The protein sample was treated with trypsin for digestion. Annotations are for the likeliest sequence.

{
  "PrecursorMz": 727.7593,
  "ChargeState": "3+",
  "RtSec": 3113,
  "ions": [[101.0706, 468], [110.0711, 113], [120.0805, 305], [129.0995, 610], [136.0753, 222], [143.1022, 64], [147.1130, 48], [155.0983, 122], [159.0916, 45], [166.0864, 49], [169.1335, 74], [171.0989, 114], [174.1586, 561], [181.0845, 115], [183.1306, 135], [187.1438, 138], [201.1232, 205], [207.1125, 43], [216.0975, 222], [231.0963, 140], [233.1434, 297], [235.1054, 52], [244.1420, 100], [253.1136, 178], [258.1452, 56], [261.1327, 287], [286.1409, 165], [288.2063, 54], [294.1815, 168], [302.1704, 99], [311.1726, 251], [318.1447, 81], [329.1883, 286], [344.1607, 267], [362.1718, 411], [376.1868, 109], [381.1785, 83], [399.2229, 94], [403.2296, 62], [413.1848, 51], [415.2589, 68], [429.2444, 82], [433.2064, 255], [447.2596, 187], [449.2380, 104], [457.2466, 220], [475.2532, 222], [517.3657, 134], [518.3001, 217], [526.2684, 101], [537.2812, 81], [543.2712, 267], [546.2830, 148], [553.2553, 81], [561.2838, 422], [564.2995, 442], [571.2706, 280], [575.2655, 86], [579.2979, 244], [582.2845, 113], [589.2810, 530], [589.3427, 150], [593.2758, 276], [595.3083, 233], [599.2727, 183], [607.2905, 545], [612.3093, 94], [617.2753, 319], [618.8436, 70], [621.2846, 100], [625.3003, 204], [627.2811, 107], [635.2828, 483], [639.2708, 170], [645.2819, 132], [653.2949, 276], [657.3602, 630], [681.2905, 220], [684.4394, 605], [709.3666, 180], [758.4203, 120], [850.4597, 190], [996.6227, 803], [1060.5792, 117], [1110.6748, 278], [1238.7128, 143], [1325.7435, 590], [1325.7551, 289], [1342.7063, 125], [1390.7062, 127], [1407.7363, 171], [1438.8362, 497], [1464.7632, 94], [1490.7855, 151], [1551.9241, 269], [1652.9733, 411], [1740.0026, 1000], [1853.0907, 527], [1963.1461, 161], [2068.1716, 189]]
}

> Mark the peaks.
684.4394 -> y6; 996.6227 -> y9; 1110.6748 -> y10; 1238.7128 -> y11; 1325.7551 -> y12; 1438.8362 -> y13; 1551.9241 -> y14; 1652.9733 -> y15; 1740.0026 -> y16; 1853.0907 -> y17; 2068.1716 -> y19; 201.1232 -> b2; 1963.1461 -> y18-H2O; 311.1726 -> b3-H2O; 302.1704 -> internal-LST; 415.2589 -> internal-LSTL; 101.0706 -> immonium Q

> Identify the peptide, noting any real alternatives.
- LSQLSTLLSQNPSKPLSLVR | 99%

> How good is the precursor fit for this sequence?
Calc. m/z 727.7582, error +1.5 ppm.

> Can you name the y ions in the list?
y6, y9, y10, y11, y12, y13, y14, y15, y16, y17 and y19.